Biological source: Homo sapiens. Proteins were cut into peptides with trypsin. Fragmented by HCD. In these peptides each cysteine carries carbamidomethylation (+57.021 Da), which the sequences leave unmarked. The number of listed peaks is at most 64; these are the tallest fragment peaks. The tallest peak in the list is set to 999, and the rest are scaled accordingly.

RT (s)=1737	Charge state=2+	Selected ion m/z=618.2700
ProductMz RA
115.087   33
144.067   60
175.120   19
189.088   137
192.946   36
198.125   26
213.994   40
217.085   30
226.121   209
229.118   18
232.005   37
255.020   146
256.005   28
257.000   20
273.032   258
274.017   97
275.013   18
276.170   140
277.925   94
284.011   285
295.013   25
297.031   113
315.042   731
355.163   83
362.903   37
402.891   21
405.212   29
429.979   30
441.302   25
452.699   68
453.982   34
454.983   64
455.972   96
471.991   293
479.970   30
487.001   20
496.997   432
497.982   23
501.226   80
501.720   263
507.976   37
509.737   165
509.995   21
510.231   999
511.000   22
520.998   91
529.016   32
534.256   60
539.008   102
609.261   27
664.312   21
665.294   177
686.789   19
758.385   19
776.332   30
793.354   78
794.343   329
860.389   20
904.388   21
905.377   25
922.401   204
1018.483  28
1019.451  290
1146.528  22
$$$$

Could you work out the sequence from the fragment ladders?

The precursor is at m/z 618.2700, its charge is 2+, and its neutral mass is 1234.525 Da.

y ladder from the C-terminus, baseline water + proton = 19.018:
y1 175.120: +156.102 = R
y2 276.170: +101.050 = T
y3 405.212: +129.042 = a gap consistent with E
y4 534.256: +129.044 = E
y5 665.294: +131.038 = M
y6 794.343: +129.049 = E
y7 922.401: +128.058 = Q
y8 1019.451: +97.050 = P
What is left from the last y ion to MH+: 216.08 = a gap consistent with D + T, or E + S

That gives <gap 216.08>PQEME<gap 129.042>TR; these steps do not settle the rest.

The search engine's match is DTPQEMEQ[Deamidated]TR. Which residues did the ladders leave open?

216.08: DT, 216.075 by calculation
129.042: Q[Deamidated], 129.043 by calculation
Whole peptide: calculated 1234.514 Da, measured 1234.525.

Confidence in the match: very high, 99%
Annotation:
- 175.120: y1
- 189.088: a2
- 198.125: int(PQ-CO)
- 217.085: b2
- 226.121: int(PQ)
- 276.170: y2
- 355.163: int(PQE)
- 405.212: y3
- 452.699: y7-H2O 2+
- 501.226: y8-H2O 2+
- 501.720: y8-NH3 2+
- 510.231: y8 2+
- 534.256: y4
- 609.261: precursor-H2O 2+
- 665.294: y5
- 776.332: y6-H2O
- 794.343: y6
- 904.388: y7-H2O
- 905.377: y7-NH3
- 922.401: y7
- 1019.451: y8